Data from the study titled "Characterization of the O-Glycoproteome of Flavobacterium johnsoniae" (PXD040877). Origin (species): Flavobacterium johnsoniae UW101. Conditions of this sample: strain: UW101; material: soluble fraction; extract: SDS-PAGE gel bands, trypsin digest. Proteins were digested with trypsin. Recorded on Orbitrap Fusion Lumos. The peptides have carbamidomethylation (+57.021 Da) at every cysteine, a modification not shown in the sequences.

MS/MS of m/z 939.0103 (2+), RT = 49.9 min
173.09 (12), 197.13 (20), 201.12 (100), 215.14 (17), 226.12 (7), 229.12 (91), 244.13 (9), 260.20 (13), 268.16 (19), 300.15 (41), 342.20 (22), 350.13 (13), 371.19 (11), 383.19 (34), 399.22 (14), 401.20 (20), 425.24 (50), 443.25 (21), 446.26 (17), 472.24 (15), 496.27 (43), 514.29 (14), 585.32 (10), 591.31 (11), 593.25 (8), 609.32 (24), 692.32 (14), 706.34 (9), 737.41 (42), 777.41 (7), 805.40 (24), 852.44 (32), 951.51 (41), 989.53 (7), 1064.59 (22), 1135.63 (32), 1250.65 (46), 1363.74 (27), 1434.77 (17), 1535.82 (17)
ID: DIITAIDAIVDKYGEIK
ID confidence: 99%
Modifications: none; Theoretical neutral mass: 1876.0193 Da; Mass error: -7.1 ppm; Backbone bonds with an ion: 13 of 16
Identified fragments: a(2) = 201.12, b(2) = 229.12, b(4)-H2O = 425.24, y(11) = 1250.65, b(5)-H2O = 496.27, y(6) = 737.41, y(8) = 951.51, int(AID) = 300.15, y(7) = 852.44, y(10) = 1135.63, y(12) = 1363.74, y(5) = 609.32, y(9) = 1064.59, b(3) = 342.20, b(4) = 443.25, int(IT-H2O) = 197.13, int(TAID) = 401.20, y(14) = 1535.82, y(4) = 446.26, int(IT) = 215.14, y(13) = 1434.77, b(5) = 514.29, int(DAIV) = 399.22, int(YGE) = 350.13, y(2) = 260.20, int(TA) = 173.09, int(AIDA) = 371.19, y(5)-H2O = 591.31, int(DK) = 244.13